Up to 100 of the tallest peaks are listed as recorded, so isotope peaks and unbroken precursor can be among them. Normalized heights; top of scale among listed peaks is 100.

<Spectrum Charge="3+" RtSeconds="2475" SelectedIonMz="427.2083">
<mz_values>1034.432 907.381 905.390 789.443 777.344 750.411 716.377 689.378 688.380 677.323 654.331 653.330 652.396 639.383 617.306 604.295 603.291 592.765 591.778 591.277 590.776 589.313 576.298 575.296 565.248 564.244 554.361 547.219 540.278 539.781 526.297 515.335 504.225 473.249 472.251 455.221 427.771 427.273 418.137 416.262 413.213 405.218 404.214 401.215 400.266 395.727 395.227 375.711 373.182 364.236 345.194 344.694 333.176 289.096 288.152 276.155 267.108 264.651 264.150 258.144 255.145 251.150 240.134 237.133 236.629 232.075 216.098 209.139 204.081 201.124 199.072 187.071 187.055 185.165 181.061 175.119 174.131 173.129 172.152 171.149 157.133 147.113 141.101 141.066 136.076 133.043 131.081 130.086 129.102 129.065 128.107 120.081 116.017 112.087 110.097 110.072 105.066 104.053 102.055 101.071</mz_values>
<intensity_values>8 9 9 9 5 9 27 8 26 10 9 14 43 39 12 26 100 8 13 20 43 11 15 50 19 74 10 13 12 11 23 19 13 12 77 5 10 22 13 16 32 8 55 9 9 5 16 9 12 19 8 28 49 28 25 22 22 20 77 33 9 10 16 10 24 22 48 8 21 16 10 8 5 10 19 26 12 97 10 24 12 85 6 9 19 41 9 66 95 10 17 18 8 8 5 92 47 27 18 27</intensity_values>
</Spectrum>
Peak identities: 102.055 (E immonium); 104.053 (M immonium); 112.087 (R-NH3 immonium); 129.102 (y1-H2O); 130.086 (y1-NH3); 133.043 (C(cam) immonium); 147.113 (y1); 173.129 (a2); 174.131 (a2 M+1); 201.124 (b2); 236.629 (b4^2+); 237.133 (b4^2+ M+1); 258.144 (y2-H2O); 276.155 (y2); 289.096 (int. C[Carbamidomethyl]AG); 333.176 (y3); 373.182 (int. TRD); 404.214 (y4); 405.218 (y4 M+1); 418.137 (int. C[Carbamidomethyl]AGE); 455.221 (b4-NH3); 472.251 (b4); 504.225 (int. TRDM); 547.219 (y5-NH3); 564.244 (y5); 565.248 (y5 M+1); 575.296 (a5); 576.298 (a5 M+1); 590.776 (y10^2+); 591.277 (y10^2+ M+1); 591.778 (y10^2+ M+2); 603.291 (b5); 604.295 (b5 M+1); 677.323 (y6); 688.380 (a6); 689.378 (a6 M+1); 716.377 (b6); 905.390 (y8-H2O)
Sequence: VTRDMIC[Carbamidomethyl]AGEK
Estimated confidence: firm, 99%
Runners-up: none close
PTMs: carbamidomethylation on C7; Formula: C51H90N16O18S2; Bond coverage: 9 of 10; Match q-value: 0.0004; Organism: Homo sapiens; Measured neutral mass: 1278.603 Da; Order not shown by the fragments: R3-D4

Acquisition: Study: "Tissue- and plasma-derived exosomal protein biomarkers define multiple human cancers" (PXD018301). The study covers Homo sapiens and Mus musculus. Recorded for this sample: material: exosomes from cell culture supernatant; extract: sequential ultracentrifugation, tryptic digest. Digestion enzyme: trypsin. Method used for fragmentation: HCD.